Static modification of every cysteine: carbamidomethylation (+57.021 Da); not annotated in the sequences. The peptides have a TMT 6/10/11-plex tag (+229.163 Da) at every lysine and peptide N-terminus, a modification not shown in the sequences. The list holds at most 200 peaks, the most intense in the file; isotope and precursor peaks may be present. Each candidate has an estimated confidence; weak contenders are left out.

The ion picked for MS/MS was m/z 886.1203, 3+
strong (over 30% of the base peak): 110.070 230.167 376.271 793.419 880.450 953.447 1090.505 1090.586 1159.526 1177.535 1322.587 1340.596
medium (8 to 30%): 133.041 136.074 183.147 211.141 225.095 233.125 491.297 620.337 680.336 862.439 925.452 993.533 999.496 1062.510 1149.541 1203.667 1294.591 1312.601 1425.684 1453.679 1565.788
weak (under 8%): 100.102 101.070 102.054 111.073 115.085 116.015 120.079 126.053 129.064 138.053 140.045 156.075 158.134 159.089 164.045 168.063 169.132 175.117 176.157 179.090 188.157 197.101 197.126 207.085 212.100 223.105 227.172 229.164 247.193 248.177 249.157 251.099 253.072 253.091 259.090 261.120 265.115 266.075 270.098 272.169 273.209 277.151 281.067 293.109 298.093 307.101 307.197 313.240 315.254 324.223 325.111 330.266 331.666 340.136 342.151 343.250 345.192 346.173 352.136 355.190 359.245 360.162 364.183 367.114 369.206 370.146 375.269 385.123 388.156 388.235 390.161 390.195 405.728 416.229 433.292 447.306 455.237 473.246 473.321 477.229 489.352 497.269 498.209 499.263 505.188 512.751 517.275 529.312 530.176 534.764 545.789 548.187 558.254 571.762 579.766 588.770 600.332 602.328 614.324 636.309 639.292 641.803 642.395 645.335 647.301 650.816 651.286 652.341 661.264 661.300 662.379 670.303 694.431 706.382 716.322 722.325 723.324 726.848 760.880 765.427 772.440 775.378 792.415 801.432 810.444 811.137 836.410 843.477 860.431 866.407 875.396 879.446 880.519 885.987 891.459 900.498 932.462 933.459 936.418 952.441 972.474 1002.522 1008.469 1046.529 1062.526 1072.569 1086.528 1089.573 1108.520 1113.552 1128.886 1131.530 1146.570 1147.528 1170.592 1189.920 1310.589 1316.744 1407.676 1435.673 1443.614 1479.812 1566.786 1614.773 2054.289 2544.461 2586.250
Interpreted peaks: y5 = 880.450, b8-H2O = 1159.526, b8 = 1177.535, immonium H = 110.070, b9-H2O = 1322.587, y7 = 1090.586, y1 = 376.271, b6 = 953.447, b9 = 1340.596, b5 = 793.419, intact tag = 230.167, b7 = 1090.505, a9 = 1312.601, b10 = 1453.679, b4 = 680.336, a8 = 1149.541, y2 = 491.297, y3 = 620.337, y5-H2O = 862.439, immonium C(cam) = 133.041, a10 = 1425.684, int. LP-CO = 183.147, y8 = 1203.667, a7 = 1062.510, immonium Y = 136.074, int. LP = 211.141, int. HS = 225.095, y6 = 993.533, int. PY-CO = 233.125, a6 = 925.452, b3 = 517.275, int. PY = 261.120, int. HS-H2O = 207.085, b1 = 345.192, int. CH = 298.093, int. PYE = 390.161, int. CHS = 385.123, int. SY = 251.099, b2 = 416.229, int. PYED = 505.188, b10-H2O = 1435.673, a4 = 652.341, immonium H M+1 = 111.073, int. CHS-H2O = 367.114, y9 = 1316.744, int. HSY = 388.156, int. SYI = 364.183, a5 = 765.427, int. CH-CO = 270.098, int. SY-CO = 223.105, int. HSY-H2O = 370.146, y3-H2O = 602.328, int. ILP = 324.223, y7-H2O = 1072.569, int. HS-CO = 197.101, int. TY = 265.115, int. YE = 293.109, y10 = 1479.812, int. YL-CO = 249.157, b3-H2O = 499.263, y6++ = 497.269, y1-NH3 = 359.245, y13++ = 932.462, a2 = 388.235, int. YL = 277.151, int. SYI-H2O = 346.173, int. CHSY = 548.187, immonium E = 102.054, int. LCHS = 498.209, int. IL = 227.172
Suggested sequence: DATYLCHSYILPLPYEDK (99%)
Mods: only the fixed ones
Formula: C117[13C]8H188N24[15N]2O35S
Theoretical neutral mass: 2655.3660 Da
Explained intensity: 84%
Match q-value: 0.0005
From protein: Mab-21-like HhH/H2TH-like domain-containing protein (NEMVEDRAFT_v1g199927, A7RP02)
Residues: 143-160
Protein's organism: Nematostella vectensis

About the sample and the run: Biological source: Nematostella vectensis. The sample: material: decellularized mesoglea (extracellular matrix). Digestion: trypsin. Analysis was carried out on Q Exactive.